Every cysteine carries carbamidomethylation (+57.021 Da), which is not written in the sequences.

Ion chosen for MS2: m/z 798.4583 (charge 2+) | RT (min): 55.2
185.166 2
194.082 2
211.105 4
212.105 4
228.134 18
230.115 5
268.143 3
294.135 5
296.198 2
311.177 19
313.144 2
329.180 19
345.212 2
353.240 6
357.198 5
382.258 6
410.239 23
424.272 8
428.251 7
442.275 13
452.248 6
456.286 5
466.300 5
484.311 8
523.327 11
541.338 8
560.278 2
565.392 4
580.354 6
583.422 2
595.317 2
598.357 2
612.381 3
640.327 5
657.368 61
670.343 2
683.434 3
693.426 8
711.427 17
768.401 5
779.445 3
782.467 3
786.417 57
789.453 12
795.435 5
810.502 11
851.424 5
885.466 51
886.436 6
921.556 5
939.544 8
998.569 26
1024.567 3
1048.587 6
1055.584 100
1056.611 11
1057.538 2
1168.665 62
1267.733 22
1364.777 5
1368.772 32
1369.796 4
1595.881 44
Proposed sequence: VQTVLGLVEPSQLGR
Certainty: confident, 99%
Other candidates: -
Chemical formula: C70H122N20O22 | Theoretical neutral mass: 1594.9043 Da | Precursor error: -1.4 ppm | Share of listed intensity explained: 75% | Cleavages seen: 9 of 14 | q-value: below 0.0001 | Measured neutral mass: 1594.902 Da
Fragment annotation: b2-NH3 at 211.11; b2 at 228.13; b3-H2O at 311.18; b3 at 329.18; b4-H2O at 410.24; b4 at 428.25; b5-H2O at 523.33; b5 at 541.34; b6-H2O at 580.35; b6 at 598.36; y6 at 657.37; b7-H2O at 693.43; b7 at 711.43; y7-H2O at 768.40; y7 at 786.42; parent-H2O²⁺ at 789.45; b8 at 810.50; y8 at 885.47; b9-H2O at 921.56; b9 at 939.54; y9 at 998.57; y10 at 1055.58; y11 at 1168.67; y12 at 1267.73; b13 at 1364.78; y13 at 1368.77

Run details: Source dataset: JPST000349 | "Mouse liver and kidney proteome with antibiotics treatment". Species: Mus musculus. Experimental condition: material: kidney. The peptides come from proteins digested with trypsin. The data come from TripleTOF 5600.